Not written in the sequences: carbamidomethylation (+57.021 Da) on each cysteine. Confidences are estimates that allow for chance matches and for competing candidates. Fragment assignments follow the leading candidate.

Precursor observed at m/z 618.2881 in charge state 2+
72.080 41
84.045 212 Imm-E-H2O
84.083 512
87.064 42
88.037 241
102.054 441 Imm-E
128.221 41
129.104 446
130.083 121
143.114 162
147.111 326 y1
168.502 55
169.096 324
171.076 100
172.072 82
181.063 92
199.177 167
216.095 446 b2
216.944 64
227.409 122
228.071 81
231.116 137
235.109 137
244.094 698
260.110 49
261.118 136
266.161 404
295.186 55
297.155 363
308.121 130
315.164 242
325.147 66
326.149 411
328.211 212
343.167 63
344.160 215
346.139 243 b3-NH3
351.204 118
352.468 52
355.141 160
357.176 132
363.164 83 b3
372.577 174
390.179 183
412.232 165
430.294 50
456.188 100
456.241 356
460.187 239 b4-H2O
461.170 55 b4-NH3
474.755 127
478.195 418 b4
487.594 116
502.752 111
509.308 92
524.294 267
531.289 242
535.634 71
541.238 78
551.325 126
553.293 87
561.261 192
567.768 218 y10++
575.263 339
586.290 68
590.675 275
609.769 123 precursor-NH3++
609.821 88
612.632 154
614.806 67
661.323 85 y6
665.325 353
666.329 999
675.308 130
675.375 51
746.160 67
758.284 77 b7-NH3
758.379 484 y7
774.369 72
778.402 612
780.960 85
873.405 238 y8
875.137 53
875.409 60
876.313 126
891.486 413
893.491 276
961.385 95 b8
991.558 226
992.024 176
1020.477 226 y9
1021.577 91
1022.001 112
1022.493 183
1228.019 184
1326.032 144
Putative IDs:
* TNFDPAEWGAK (high, 99%)
Mods: none | Molecular formula: C56H78N14O18 | Theoretical neutral mass: 1234.5619 Da | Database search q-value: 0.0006 | Organism: Equus caballus | Precursor neutral mass: 1234.562 Da

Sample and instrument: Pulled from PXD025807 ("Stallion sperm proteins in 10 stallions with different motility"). Species of origin: Equus caballus. The sample: material: spermatozoa; method: reversed-phase UHPLC, positive ESI, Q-TOF, auto MS/MS, label-free. Protease used: trypsin. MS2 fragmentation method: CID.